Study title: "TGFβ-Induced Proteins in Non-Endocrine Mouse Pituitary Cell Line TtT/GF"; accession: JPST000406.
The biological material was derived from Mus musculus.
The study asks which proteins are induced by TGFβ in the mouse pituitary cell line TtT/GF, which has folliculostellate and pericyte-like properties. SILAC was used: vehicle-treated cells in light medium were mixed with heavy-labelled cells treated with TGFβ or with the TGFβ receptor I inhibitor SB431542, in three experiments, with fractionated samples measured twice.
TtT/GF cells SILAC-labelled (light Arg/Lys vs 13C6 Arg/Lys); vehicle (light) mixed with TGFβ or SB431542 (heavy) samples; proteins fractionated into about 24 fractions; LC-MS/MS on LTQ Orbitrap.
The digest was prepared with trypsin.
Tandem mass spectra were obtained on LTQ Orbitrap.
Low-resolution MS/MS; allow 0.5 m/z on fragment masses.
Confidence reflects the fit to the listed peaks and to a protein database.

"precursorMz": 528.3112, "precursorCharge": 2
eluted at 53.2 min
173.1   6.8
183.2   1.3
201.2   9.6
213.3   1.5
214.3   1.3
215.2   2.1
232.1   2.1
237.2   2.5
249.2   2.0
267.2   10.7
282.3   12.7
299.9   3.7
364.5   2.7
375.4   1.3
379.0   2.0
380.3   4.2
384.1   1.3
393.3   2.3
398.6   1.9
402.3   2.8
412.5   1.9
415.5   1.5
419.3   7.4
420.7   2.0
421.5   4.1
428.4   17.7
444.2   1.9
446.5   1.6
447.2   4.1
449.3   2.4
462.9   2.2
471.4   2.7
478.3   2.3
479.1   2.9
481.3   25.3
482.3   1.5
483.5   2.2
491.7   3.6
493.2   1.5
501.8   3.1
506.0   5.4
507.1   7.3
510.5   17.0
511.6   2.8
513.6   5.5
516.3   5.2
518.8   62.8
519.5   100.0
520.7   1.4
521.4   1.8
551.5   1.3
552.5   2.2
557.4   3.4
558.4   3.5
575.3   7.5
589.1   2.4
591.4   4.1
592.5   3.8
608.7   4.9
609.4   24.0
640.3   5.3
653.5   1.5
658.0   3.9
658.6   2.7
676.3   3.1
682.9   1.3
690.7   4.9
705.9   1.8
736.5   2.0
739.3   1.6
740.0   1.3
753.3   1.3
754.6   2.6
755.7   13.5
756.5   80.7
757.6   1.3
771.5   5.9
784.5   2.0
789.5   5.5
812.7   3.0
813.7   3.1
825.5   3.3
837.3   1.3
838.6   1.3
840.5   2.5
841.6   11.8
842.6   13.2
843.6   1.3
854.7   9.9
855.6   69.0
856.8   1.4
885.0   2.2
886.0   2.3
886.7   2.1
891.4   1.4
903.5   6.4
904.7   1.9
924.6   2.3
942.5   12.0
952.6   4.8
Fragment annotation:
- y2+, 267.2
- y3+, 380.3
- y4+, 481.3
- y5+, 609.4
- y6+, 756.5
- y7+, 855.6
- y7++, 428.4
- y8+, 942.5
- b2+, 201.2
- b5+, 575.3
- b7+, 789.5
- b8+, 903.5
- y5-H2O+, 591.4
- y8-H2O+, 924.6
- b3-H2O+, 282.3
- b7-H2O+, 771.5
- a2+, 173.1
- p-H2O++, 519.5
- y4+ iso1, 482.3
- y6+ iso1, 757.6
- y7+ iso1, 856.8
Best hit: LSVFQTINK[Label:13C(6)]
Confidence: confident
Mods: a heavy SILAC label on K9 | Molecular formula: C42[13C]6H80N12O14 | Calculated mass: 1054.6118 Da | Explained intensity: 56% | Cleavages seen: 8 of 8 | Taxon: Mus musculus | Precursor neutral mass: 1054.608 Da